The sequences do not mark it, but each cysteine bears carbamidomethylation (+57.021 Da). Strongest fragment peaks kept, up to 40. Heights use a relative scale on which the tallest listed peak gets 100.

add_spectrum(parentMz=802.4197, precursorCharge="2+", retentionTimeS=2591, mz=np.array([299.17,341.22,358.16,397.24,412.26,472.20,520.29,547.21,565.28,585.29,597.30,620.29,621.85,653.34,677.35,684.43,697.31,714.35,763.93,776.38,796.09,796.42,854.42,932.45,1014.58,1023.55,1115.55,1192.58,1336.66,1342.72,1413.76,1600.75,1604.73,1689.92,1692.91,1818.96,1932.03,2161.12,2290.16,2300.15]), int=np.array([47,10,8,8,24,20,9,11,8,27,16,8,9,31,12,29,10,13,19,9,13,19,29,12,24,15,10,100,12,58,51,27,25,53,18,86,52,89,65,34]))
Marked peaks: y5 at 620.29 | y7 at 776.38 | y9 at 932.45 | y11 at 1192.58 | y12(2+) at 653.34 | b3 at 299.17 | b4 at 412.26
First choice: NAIIPYGVGVDIGCR, 0.90
Modified residues: only the fixed ones | Calculated monoisotopic mass: 1602.8188 Da | Precursor mass error: +3.8 ppm | Intensity explained: 21% | Observed mass: 1602.825 Da | Order taken from the database: N1-I3, P5-Y6, G7-V8, G9-V10, D11-R15
Apparently also in the isolation window: IEDNLEYIATVETIDNGKPIR, charge 3, m/z 801.75; its peaks: b3 at 358.16 | b5 at 585.29 | y15 at 1689.92 | y16 at 1818.96 | y19 at 2161.12 | y20 at 2290.16

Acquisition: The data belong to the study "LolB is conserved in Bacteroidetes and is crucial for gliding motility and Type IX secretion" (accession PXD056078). Species sampled: Flavobacterium johnsoniae. Enzyme: trypsin. The instrument used was timsTOF Pro.